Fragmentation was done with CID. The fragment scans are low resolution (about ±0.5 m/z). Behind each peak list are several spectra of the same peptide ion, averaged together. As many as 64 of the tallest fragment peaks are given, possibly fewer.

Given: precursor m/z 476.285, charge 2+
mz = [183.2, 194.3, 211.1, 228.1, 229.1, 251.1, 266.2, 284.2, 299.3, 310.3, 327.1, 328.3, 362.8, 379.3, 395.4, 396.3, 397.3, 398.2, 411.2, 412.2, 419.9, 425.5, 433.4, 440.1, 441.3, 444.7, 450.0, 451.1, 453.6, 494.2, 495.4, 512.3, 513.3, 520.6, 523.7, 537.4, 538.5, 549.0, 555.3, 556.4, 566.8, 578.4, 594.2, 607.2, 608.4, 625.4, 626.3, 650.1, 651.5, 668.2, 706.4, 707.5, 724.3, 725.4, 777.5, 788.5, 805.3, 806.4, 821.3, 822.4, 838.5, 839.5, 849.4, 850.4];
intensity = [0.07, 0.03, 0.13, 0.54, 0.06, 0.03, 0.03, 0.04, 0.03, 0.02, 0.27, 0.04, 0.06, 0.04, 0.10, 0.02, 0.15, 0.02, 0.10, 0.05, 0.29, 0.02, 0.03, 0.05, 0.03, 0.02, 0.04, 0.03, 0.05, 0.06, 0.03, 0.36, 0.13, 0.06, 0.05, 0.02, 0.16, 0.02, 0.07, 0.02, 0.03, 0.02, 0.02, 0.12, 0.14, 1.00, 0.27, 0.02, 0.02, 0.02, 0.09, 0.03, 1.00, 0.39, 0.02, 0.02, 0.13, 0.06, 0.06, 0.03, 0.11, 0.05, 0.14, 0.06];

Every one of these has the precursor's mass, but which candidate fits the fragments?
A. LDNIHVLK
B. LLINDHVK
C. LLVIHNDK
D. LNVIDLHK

D fits best. The b and y ion matches total 4 for A, 6 for B, 7 for C and 14 for D.

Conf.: 99%
Identified fragments: 284.2 y2 | 397.3 y3 | 512.3 y4 | 625.4 y5 | 724.3 y6 | 838.5 y7 | 419.9 y7 2+ | 228.1 b2 | 327.1 b3 | 555.3 b5 | 805.3 b7 | 266.2 y2-H2O | 379.3 y3-H2O | 494.2 y4-H2O | 608.4 y5-NH3 | 706.4 y6-H2O | 211.1 b2-NH3 | 310.3 b3-NH3 | 788.5 b7-NH3 | 398.2 y3 iso1 | 495.4 y4-H2O iso1 | 513.3 y4 iso1 | 556.4 b5 iso1 | 626.3 y5 iso1 | 707.5 y6-H2O iso1 | 725.4 y6 iso1 | 806.4 b7 iso1 | 839.5 y7 iso1